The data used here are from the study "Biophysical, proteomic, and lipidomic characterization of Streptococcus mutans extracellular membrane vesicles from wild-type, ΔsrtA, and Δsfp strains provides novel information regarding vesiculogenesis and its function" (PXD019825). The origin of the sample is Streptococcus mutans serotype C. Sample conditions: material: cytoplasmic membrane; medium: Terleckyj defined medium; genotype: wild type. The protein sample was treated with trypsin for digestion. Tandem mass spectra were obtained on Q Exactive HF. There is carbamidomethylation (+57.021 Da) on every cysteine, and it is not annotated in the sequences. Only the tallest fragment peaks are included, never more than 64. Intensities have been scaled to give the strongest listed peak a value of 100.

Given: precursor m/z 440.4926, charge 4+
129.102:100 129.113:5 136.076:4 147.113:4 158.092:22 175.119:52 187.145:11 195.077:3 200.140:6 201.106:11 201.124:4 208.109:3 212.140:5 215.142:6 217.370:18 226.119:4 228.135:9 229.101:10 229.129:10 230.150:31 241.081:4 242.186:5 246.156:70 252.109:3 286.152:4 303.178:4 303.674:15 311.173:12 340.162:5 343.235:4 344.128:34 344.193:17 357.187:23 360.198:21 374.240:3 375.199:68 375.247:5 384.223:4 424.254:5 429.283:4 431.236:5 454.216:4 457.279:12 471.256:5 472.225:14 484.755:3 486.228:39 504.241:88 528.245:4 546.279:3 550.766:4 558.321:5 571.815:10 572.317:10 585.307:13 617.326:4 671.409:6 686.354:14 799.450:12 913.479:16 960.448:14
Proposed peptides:
  TKNITLKPMDIEEAR [99%]
Formula: C75H131N21O25S
Theoretical neutral mass: 1757.9346 Da
Mass error: +3.8 ppm
Intensity explained: 65%
Bonds covered: 11 of 14
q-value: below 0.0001
Species: Streptococcus mutans
Peak identities: 129.113 imm(R), 158.092 y1-NH3+, 175.119 y1+, 200.140 internal-NI-CO, 201.106 internal-PM-CO, 212.140 b2-H2O+, 228.135 internal-NI, 229.101 internal-PM, 229.129 y2-NH3+, 230.150 b2+, 242.186 internal-LK, 246.156 y2+, 343.235 internal-TLK, 344.128 internal-PMD, 344.193 b3+, 357.187 y3-H2O+, 375.199 y3+, 429.283 a4+, 457.279 b4+, 472.225 internal-KPMD, 486.228 y4-H2O+, 504.241 y4+, 558.321 b5+, 571.815 b10++, 572.317 b10++ isotope, 617.326 y5+, 671.409 b6+, 960.448 y8+